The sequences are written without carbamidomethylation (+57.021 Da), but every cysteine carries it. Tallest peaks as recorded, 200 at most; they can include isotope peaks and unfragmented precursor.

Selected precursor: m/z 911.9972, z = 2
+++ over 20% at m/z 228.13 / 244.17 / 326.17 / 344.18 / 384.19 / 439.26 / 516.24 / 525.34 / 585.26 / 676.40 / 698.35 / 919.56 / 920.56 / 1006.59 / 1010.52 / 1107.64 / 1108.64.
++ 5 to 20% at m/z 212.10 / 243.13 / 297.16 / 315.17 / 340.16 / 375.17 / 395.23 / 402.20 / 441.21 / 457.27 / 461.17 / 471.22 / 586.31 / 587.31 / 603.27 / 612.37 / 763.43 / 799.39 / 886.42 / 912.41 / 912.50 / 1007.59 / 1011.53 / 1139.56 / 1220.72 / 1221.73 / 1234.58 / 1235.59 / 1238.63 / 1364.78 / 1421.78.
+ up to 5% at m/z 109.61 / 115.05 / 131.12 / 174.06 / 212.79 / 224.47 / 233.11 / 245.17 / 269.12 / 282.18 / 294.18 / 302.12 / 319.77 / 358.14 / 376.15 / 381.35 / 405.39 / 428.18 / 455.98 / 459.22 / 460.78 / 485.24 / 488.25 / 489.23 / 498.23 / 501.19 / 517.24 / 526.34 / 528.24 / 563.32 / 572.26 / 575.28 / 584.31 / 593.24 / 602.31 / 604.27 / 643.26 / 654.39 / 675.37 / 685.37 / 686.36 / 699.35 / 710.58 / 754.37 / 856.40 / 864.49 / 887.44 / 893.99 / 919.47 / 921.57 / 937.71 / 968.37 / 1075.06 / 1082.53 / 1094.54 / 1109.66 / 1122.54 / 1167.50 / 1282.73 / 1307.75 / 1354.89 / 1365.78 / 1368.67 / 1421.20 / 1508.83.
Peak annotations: 919.56 (y9), 244.17 (y2), 1107.64 (y11), 920.56 (y9 iso1), 1006.59 (y10), 1108.64 (y11 iso1), 585.26 (b7-H2O), 525.34 (y5), 228.13 (b2), 516.24 (b6), 384.19 (b4-H2O), 698.35 (b8-H2O), 441.21 (b5-H2O), 315.17 (b3), 1007.59 (y10 iso1), 612.37 (y6), 297.16 (b3-H2O), 1221.73 (y12 iso1), 402.20 (b4), 603.27 (b7), 1220.72 (y12), 395.23 (int SPPL), 886.42 (b10-H2O), 799.39 (b9-H2O), 1364.78 (y14), 921.57 (y9 iso2), 1307.75 (y13), 1365.78 (y14 iso1), 526.34 (y5 iso1), 245.17 (y2 iso1), 699.35 (b8-H2O iso1), 459.22 (b5), 1109.66 (y11 iso2), 282.18 (int PAL), 575.28 (a7), 604.27 (b7 iso1), 563.32 (int PPLSPA), 654.39 (y13++), 1508.83 (y16), 115.05 (b1), 498.23 (b6-H2O), 517.24 (b6 iso1)
Candidates, best first:
1. (+43.01)-ALSSGGSITSPPLSPALPK - 0.99
Calculated mass: 1821.9836 Da; Error: -2.1 ppm; Explained intensity: 60%; Protein's organism: Homo sapiens; Measured neutral mass: 1821.980 Da

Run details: Sample species: Homo sapiens. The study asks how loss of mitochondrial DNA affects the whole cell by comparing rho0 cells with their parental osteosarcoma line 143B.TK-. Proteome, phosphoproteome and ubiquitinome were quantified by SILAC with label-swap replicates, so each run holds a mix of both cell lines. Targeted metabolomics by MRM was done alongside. Experimental condition: material: cells; strain: 143B.TK- and its rho0 derivative (mixed); method: SILAC labelling, Q Exactive; silac mix: rho0 cells versus parental 143B.TK- cells. The peptides come from proteins digested with trypsin. MS2 fragmentation method: HCD.